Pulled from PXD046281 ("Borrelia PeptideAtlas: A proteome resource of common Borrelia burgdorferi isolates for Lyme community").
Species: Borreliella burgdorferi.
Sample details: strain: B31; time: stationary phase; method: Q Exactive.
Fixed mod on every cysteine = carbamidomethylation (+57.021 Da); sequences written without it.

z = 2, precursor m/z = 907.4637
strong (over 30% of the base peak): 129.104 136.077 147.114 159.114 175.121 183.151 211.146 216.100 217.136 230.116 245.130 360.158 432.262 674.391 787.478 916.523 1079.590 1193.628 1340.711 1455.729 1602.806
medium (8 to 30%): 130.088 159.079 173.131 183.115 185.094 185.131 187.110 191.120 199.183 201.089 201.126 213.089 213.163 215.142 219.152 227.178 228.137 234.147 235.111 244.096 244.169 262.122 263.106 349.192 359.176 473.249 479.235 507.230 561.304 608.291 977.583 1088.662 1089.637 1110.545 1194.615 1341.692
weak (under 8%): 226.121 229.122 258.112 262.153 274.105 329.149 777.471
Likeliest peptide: LPFDFNYEIIEGLSR as its M+1 isotope [very likely, 90%]
Mods: none
Molecular formula: C85H125N19O25
Intensity explained: 48%
Cleavages seen: 12 of 14
Residues whose order the peaks leave open: L1-P2, G12-L13
Assignments:
175.121 → y1
262.153 → y2
432.262 → y4
561.304 → y5
674.391 → y6
787.478 → y7
916.523 → y8
1079.590 → y9
1193.628 → y10
1340.711 → y11
1455.729 → y12
1602.806 → y13
211.146 → b2
473.249 → b4
245.130 → y2-17
183.151 → a2
360.158 → int PFD
507.230 → int PFDF
136.077 → imm Y
1194.615 → y10 M+1